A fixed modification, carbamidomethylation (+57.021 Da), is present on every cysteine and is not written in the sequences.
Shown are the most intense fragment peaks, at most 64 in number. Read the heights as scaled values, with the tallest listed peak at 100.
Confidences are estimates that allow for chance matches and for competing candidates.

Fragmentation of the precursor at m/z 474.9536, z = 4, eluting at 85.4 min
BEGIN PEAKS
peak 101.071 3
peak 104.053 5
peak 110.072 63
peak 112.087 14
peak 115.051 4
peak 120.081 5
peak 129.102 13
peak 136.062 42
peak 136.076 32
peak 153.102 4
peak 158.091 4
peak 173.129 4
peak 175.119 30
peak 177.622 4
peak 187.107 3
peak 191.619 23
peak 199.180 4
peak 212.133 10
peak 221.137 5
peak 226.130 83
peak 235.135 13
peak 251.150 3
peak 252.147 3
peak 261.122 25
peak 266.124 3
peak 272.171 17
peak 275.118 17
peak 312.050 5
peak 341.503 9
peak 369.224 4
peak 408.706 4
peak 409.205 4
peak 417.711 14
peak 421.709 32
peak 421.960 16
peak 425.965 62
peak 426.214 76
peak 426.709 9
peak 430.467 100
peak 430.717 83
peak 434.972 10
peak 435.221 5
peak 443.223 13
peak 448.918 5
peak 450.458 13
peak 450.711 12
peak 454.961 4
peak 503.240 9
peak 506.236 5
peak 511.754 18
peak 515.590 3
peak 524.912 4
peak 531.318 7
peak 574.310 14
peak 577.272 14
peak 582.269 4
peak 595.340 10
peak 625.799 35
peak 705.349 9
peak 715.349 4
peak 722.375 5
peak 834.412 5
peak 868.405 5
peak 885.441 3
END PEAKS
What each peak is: y1 = 175.119; y2 = 272.171; y5 = 722.375; y6 = 885.441; y6^2 = 443.223; y7^2 = 511.754; y7^3 = 341.503; y8^2 = 577.272; y9^2 = 625.799; y1-NH3 = 158.091; y4-NH3 = 574.310; y5-NH3 = 705.349; y6-NH3 = 868.405; y7-NH3^2 = 503.240; b2-H3PO4 = 226.130; b3-H3PO4^2 = 191.619; b4-H3PO4^2 = 275.118; p-H3PO4^4 = 450.458; immonium M = 104.053; immonium H = 110.072; immonium R-NH3 = 112.087; immonium Y = 136.076; p-H3PO4^4 13C = 450.711
Best match: RS[+79.9663]RS[+79.9663]PMHYMYRPR [high]
Monoisotopic mass: 1895.7838 Da | Share of listed intensity explained: 42% | Bond coverage: 7 of 12 | Source protein: Zinc finger protein 638 (ZNF638, Q14966) | Residues: 507-519 | Protein's organism: Homo sapiens | Measured neutral mass: 1895.785 Da | Order taken from the database: R1-S4, M9-R11

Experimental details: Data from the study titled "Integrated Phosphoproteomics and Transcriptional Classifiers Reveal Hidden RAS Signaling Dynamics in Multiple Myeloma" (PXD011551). Sample: Homo sapiens. Experimental condition: health: multiple myeloma; strain: AMO-1; extract: phosphopeptide enrichment (Fe3+-IMAC). Proteolytic enzyme: trypsin. Fragmentation by HCD; spectra measured on Q Exactive Plus.